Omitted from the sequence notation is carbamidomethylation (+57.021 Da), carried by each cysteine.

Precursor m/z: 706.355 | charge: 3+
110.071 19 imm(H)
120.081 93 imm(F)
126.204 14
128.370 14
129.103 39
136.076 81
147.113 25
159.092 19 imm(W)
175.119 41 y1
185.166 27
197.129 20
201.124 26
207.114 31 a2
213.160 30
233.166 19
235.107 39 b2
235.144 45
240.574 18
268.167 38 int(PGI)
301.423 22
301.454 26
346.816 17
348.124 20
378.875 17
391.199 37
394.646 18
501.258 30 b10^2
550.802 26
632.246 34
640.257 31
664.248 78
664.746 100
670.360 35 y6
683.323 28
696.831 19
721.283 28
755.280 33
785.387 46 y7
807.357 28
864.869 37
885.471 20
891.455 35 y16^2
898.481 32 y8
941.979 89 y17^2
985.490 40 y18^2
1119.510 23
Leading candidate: FSTGANRPGIW[+31.9898]IDTGIHSR [unlikely]; alternatively FSTGANRPGIW[+31.9898]IDTGLHSR [unlikely]
The I/L forms fit the peaks equally well.

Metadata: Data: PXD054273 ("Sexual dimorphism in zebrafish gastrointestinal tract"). The specimen is from Danio rerio. Sample conditions: material: gastrointestinal tract. The protease here was trypsin. Data were collected with HCD fragmentation on Q Exactive HF.